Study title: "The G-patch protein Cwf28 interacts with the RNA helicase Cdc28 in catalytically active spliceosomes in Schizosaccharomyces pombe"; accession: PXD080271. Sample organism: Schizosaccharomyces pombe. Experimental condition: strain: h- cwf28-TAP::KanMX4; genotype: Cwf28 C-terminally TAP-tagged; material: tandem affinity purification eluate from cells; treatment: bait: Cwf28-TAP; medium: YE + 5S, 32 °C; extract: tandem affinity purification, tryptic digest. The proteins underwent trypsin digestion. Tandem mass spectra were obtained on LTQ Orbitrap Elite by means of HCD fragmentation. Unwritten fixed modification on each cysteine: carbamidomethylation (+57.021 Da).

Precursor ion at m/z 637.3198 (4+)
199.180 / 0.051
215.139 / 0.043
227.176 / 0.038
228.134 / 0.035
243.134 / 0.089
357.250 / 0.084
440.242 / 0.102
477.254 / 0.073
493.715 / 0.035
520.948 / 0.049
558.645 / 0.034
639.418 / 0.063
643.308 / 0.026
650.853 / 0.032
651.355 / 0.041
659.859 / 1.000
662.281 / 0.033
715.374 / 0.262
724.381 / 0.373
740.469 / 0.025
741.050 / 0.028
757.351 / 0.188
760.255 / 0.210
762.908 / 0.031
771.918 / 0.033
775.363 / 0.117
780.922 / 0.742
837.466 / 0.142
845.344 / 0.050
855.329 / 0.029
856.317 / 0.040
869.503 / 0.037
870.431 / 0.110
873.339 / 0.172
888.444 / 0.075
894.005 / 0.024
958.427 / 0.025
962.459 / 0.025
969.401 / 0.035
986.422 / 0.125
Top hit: LNS[Phospho]SYDLLIEPQSHETPGKPLK
Probability: 45%
Other candidates: LNSS[Phospho]YDLLIEPQSHETPGKPLK (prob. 45%)
Too few site-determining ions to place the modification firmly.
Protein: Pre-mRNA-splicing factor ATP-dependent RNA helicase-like protein cdc28 (cdc28, Q10752)
Location: 93-114
Protein's organism: Schizosaccharomyces pombe
Peak annotations (best match): y3 (357.250); y6 (639.418); y7 (740.469); y8 (869.503); y12++ (659.859); y12+++ (440.242); y13++ (724.381); y14++ (780.922); y14+++ (520.948); y15++ (837.466); y15+++ (558.645); y16++ (894.005); b2 (228.134); b6 (760.255); b7 (873.339); b8 (986.422); y12-H2O++ (650.853); y13-H2O++ (715.374); y14-H2O++ (771.918); b6-H3PO4 (662.281); b7-H3PO4 (775.363); b7-H2O (855.329); b7-NH3 (856.317); b8-H3PO4 (888.444); b8-NH3 (969.401); a7 (845.344); a8 (958.427); int(LL-CO) (199.180); int(IE-CO) (215.139); int(LL) (227.176); int(IE) (243.134); y12-H2O++ 13C (651.355)